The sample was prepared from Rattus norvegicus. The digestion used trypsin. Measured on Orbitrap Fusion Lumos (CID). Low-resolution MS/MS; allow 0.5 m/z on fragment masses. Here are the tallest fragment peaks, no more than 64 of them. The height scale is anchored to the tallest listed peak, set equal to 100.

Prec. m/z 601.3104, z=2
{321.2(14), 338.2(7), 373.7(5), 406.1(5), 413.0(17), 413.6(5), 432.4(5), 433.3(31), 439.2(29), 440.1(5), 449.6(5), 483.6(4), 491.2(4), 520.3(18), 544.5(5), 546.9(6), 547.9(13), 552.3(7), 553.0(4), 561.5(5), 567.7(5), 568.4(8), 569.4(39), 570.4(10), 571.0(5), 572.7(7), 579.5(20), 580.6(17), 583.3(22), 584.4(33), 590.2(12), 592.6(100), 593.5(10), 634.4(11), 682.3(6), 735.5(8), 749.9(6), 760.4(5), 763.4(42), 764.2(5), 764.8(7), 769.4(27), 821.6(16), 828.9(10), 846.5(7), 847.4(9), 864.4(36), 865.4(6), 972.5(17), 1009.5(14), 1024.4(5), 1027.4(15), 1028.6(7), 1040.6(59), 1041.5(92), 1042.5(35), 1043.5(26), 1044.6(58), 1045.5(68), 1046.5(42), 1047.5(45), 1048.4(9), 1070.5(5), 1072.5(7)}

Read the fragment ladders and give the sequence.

Neutral precursor mass: 1200.606 Da, from m/z 601.3104 at charge 2+.

y series, C-terminal end first, starting from the mass of water plus a proton (19.018):
y2 338.2: +319.2 = tentatively R + Y, order unknown
y3 439.2: +101.0 = T
y5 682.3: +243.1 = tentatively D + Q, or E + N, or G + W, or R + S, order unknown
y6 769.4: +87.1 = S
What remains between the final y ion and the whole peptide (MH+)? 432.2 = Q with the terminal +304.21

b ladder, starting at 1.007 for a proton, read from the N-terminus:
b1 433.3: +432.3 = Q with the terminal +304.21
b2 520.3: +87.0 = S
b3 634.4: +114.1 = N
b4 763.4: +129.0 = E
b5 864.4: +101.0 = T
b6 1027.4: +163.0 = Y
Gap from the last b ion to MH+ - H2O: 156.2 = R

For the matched peptide, (tmtpro)-QSNETYR, the calculated mass is 1200.606 Da.

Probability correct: 0.99
Fragment assignments: 321.2 = y2-NH3, 338.2 = y2, 433.3 = b1, 439.2 = y3, 440.1 = y3 13C, 520.3 = b2, 592.6 = p-H2O++, 634.4 = b3, 682.3 = y5, 763.4 = b4, 764.2 = b4 13C, 769.4 = y6, 846.5 = b5-H2O, 847.4 = b5-NH3, 864.4 = b5, 865.4 = b5 13C, 1009.5 = b6-H2O, 1027.4 = b6, 1028.6 = b6 13C